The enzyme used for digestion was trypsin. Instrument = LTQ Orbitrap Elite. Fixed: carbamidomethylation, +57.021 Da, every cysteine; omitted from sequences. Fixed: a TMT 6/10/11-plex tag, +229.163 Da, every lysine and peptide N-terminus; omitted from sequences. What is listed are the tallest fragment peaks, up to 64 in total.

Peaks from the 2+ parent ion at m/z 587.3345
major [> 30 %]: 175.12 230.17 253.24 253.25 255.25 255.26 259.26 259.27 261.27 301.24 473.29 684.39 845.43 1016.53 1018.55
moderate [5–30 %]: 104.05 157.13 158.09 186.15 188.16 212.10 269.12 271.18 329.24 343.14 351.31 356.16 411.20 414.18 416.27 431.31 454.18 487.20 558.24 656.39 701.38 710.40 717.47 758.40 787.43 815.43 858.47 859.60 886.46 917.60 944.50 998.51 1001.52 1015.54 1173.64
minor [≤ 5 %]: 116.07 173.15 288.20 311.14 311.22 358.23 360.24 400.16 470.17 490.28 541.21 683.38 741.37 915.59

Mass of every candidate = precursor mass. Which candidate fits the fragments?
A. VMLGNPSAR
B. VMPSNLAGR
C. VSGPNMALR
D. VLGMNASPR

Chosen: C (VSGPNMALR).

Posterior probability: 99%
Peaks accounted for:
175.12 y1
288.20 y2
490.28 y4
701.38 y6
758.40 y7
845.43 y8
329.24 b1
416.27 b2
473.29 b3
684.39 b5
815.43 b6
886.46 b7
158.09 y1-NH3
271.18 y2-NH3
741.37 y7-NH3
301.24 a1
656.39 a5
787.43 a6
858.47 a7
269.12 internal GPN
343.14 internal PNM
356.16 internal SGPN
400.16 internal GPNM
414.18 internal PNMA
104.05 imm(M)
230.17 whole tag